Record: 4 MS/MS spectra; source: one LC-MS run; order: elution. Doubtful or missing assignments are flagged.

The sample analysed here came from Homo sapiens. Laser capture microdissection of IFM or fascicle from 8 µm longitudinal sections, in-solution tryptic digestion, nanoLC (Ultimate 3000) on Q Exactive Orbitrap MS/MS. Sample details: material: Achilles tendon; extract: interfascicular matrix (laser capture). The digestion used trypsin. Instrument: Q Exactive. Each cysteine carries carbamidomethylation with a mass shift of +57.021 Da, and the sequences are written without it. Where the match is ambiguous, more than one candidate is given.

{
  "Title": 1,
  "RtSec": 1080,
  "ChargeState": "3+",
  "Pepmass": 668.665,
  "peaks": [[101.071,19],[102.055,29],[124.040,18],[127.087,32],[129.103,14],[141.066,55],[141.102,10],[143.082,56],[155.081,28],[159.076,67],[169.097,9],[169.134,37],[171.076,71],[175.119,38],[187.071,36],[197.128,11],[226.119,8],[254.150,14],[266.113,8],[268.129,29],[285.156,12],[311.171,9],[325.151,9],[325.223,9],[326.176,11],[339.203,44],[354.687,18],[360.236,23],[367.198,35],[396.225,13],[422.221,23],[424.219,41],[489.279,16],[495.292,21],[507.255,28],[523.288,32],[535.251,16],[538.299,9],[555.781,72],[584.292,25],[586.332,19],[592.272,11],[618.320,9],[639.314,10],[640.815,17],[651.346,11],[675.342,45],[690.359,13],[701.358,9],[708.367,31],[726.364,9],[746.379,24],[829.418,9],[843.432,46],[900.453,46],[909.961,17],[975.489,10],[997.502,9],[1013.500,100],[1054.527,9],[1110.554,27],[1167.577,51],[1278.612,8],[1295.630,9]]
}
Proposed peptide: GEP(ox)GPVGVQGPP(ox)GPAGEEGKR
Conf.: moderate, 65%
Other possibilities: GEPGP(ox)VGVQGPP(ox)GPAGEEGKR, very weak, 5%
The peaks do not settle the modification site.
Ions assigned for the leading candidate:
175.119,y1
360.236,y3
489.279,y4
618.320,y5
675.342,y6
746.379,y7
843.432,y8
422.221,y8²⁺
900.453,y9
1013.500,y10
507.255,y10²⁺
1110.554,y11
555.781,y11²⁺
1167.577,y12
584.292,y12²⁺
1295.630,y13
726.364,y15²⁺
187.071,b2
1278.612,y13-NH3
639.314,y13-H2O²⁺
535.251,b6-H2O
592.272,b7-H2O
159.076,a2
127.087,int(GP-CO)
141.102,int(PA-CO)
143.082,int(P(ox)G-CO)
155.081,int(GP)
169.097,int(PA)
169.134,int(PV-CO)
171.076,int(P(ox)G)
197.128,int(PV)
226.119,int(GPA)
254.150,int(GPV)
268.129,int(P(ox)GP)
285.156,int(GVQ)
311.171,int(GPVG)
325.151,int(GPP(ox)G)
367.198,int(P(ox)GPV)
424.219,int(P(ox)GPVG)
523.288,int(P(ox)GPVGV)
538.299,int(PVGVQG)
101.071,immonium Q
102.055,immonium E

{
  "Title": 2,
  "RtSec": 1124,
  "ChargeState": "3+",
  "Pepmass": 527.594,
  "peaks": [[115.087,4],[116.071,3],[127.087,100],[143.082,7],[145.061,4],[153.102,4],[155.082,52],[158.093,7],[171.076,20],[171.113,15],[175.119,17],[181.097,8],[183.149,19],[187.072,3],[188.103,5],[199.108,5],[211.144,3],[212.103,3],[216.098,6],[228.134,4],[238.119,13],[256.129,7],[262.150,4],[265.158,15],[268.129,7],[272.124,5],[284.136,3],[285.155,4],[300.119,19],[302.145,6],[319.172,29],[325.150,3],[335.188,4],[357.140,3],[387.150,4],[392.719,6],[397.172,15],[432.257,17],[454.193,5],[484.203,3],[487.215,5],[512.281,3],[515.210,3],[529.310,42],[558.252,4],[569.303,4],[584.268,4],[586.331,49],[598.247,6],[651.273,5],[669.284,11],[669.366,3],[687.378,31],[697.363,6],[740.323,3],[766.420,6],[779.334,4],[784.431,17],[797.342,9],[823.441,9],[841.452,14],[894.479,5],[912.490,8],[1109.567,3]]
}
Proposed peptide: GPP(ox)GESGAAGPTGPIGSR
Conf.: moderate, 65%
Other possibilities: GP(ox)PGESGAAGPTGPIGSR, very weak, 5%
The peaks do not settle the modification site.
Ions assigned for the leading candidate:
175.119,y1
262.150,y2
319.172,y3
432.257,y4
529.310,y5
265.158,y5²⁺
586.331,y6
687.378,y7
784.431,y8
392.719,y8²⁺
841.452,y9
912.490,y10
155.082,b2
268.129,b3
325.150,b4
454.193,b5
598.247,b7
669.284,b8
740.323,b9
797.342,b10
158.093,y1-NH3
302.145,y3-NH3
512.281,y5-NH3
569.303,y6-NH3
285.155,y6-NH3²⁺
669.366,y7-H2O
335.188,y7-H2O²⁺
766.420,y8-H2O
823.441,y9-H2O
894.479,y10-H2O
1109.567,y13-H2O
651.273,b8-H2O
779.334,b10-H2O
127.087,a2
115.087,int(AA-CO)
143.082,int(AA)
145.061,int(SG)
171.076,int(P(ox)G)
171.113,int(IG)
181.097,int(PT-H2O)
183.149,int(PI-CO)
187.072,int(GE)
199.108,int(PT)
211.144,int(PI)
216.098,int(SGA)
238.119,int(GPT-H2O)
256.129,int(GPT)
300.119,int(P(ox)GE)
387.150,int(P(ox)GES)
397.172,int(PP(ox)GE)
484.203,int(PP(ox)GES)
515.210,int(P(ox)GESGA)

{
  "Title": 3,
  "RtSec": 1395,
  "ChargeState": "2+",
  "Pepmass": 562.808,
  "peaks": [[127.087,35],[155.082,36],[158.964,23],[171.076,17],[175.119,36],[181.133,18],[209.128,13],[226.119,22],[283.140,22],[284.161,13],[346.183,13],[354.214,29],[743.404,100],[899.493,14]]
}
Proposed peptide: GPAGVP(ox)GLLGDR
Conf.: very weak, 35%
Ions assigned:
175.119,y1
743.404,y7
899.493,y9
155.082,b2
226.119,b3
283.140,b4
127.087,a2
171.076,int(P(ox)G)
284.161,int(P(ox)GL)

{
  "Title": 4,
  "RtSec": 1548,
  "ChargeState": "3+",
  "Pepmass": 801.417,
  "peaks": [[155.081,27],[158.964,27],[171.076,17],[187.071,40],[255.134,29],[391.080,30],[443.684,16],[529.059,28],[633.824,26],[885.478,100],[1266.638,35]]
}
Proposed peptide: GEVGLP(ox)GLSGPVGPP(ox)GNPGANGLTGAK
Conf.: very weak, 35%
Ions assigned:
885.478,y10
1266.638,y14
633.824,y14²⁺
187.071,b2
155.081,int(GP)
171.076,int(P(ox)G)